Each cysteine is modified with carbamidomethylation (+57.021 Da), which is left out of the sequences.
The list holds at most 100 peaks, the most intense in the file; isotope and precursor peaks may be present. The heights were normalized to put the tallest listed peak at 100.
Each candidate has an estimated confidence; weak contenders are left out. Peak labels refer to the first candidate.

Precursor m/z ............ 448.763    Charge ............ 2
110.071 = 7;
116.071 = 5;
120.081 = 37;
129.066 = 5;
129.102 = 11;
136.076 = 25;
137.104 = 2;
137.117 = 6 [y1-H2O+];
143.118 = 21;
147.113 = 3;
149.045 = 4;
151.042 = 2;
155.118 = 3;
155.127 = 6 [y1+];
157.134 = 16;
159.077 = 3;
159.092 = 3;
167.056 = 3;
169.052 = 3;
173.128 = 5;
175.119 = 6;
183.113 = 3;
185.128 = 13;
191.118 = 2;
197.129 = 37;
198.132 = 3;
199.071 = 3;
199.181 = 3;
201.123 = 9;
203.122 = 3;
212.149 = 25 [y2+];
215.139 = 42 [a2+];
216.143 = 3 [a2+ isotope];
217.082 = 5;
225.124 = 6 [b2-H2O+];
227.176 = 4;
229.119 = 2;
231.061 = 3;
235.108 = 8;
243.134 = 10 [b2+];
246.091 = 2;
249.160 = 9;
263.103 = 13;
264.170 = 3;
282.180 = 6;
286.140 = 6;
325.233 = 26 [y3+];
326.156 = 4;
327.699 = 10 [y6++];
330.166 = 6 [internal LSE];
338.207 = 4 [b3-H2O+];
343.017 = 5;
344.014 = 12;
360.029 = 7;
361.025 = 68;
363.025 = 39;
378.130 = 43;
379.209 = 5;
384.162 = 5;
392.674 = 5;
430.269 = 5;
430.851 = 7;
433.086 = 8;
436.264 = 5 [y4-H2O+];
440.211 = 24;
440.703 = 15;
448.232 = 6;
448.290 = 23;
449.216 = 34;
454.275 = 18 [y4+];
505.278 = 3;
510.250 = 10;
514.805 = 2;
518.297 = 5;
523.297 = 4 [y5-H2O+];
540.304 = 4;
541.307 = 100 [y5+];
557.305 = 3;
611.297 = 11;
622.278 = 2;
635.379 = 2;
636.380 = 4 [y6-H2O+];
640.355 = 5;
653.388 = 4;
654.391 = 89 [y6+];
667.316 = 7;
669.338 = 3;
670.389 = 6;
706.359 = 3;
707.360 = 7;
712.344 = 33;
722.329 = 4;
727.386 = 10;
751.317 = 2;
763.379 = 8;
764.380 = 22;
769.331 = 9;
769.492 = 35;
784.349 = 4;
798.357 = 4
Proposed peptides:
* EILSELGK(+8) (confidence 0.99)
Mods: a heavy SILAC label on K8; Chemical formula: C33[13C]6H69N7[15N]2O14; Theoretical neutral mass: 895.5106 Da; Matched intensity: 31%; From protein: Stalled ribosome sensor GCN1 (GCN1, Q92616); Species: Homo sapiens; Observed mass: 895.511 Da

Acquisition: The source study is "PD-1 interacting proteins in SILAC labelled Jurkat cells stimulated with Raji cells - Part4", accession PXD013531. The sample was sourced from Homo sapiens. Experimental condition: strain: Jurkat T cells with heavy-labelled Raji B cells; material: PD-1-OST affinity-purified complexes from cell lysate; extract: Strep-Tactin affinity purification. Cleaved with trypsin. The measurements were made on Orbitrap Fusion Lumos. The peak lists were processed by MaxQuant, which moves fragments of known charge to their 1+ m/z.